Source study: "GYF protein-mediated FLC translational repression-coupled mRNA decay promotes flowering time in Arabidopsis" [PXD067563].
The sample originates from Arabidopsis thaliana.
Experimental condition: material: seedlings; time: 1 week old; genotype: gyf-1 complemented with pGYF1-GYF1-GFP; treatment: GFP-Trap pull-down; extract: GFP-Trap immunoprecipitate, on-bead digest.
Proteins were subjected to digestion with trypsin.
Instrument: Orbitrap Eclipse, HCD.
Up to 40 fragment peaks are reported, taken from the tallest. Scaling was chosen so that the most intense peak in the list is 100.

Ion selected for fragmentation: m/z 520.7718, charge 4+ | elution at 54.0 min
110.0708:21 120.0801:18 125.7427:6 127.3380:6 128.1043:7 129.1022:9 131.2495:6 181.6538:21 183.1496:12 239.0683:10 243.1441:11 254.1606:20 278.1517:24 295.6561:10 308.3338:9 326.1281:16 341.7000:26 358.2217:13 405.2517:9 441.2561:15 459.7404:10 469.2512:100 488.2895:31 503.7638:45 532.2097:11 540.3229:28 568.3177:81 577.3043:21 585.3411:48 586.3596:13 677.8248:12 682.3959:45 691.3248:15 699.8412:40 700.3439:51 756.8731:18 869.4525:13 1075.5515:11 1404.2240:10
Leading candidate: RPSQVIGMHFMNPPPIMK [0.99]
Modifications: none
Elemental formula: C93H150N26O22S3
Theoretical neutral mass: 2079.0580 Da
Precursor error: +0.0 ppm
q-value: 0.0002
Neutral mass: 2079.058 Da
Annotation:
| m/z | ion |
|---|---|
| 110.07 | imm(H) |
| 120.08 | imm(F) |
| 129.10 | y1-H2O |
| 254.16 | b2 |
| 278.15 | y2 |
| 326.13 | GMH internal |
| 341.70 | y6++ |
| 405.25 | PPPI internal |
| 441.26 | a4 |
| 469.25 | b4 |
| 488.29 | y4 |
| 503.76 | b9++ |
| 540.32 | a5 |
| 568.32 | b5 |
| 577.30 | b10++ |
| 585.34 | y5 |
| 682.40 | y6 |
| 691.32 | b12-NH3++ |
| 699.84 | b12++ |
| 700.34 | y12++ |
| 756.87 | y13++ |
| 869.45 | b8 |